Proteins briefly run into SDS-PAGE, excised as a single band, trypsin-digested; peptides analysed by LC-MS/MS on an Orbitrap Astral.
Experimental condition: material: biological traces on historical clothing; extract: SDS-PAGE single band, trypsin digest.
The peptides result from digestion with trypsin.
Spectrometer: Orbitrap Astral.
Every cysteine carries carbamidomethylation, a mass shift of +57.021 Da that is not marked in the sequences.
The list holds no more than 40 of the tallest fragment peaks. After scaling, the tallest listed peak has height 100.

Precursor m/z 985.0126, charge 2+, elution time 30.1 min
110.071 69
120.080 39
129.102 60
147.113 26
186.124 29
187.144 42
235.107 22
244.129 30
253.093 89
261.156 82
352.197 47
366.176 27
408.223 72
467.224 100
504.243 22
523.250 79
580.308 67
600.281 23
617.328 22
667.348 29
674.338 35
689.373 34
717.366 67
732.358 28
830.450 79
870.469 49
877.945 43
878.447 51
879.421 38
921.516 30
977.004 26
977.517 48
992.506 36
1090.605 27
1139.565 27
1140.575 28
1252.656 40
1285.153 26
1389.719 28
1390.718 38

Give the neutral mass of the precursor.
Computed: 1968.011 Da. Method: (m/z − 1.00728) × 2.

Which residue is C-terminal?
K = lysine.

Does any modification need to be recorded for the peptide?
No, none.

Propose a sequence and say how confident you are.
* TIHDLHLFIENIDFNK (0.99)

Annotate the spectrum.
b4 = 467.22, int HD = 253.09, y2 = 261.16, b7 = 830.45, y4 = 523.25, y3 = 408.22, immonium H = 110.07, b6 = 717.37, b5 = 580.31, y1-H2O = 129.10, y14++ 13C = 878.45, b8 = 977.52, b3 = 352.20, y14++ = 877.95, a2 = 187.14, y10 = 1252.66, immonium F = 120.08, y7 = 879.42, y11 13C = 1390.72, y8 = 992.51, a6 = 689.37, y2-NH3 = 244.13, b11++ = 667.35, y11 = 1389.72, y9 13C = 1140.58, int IHD = 366.18, y9 = 1139.57, b9 = 1090.61, y1 = 147.11, int FIEN = 504.24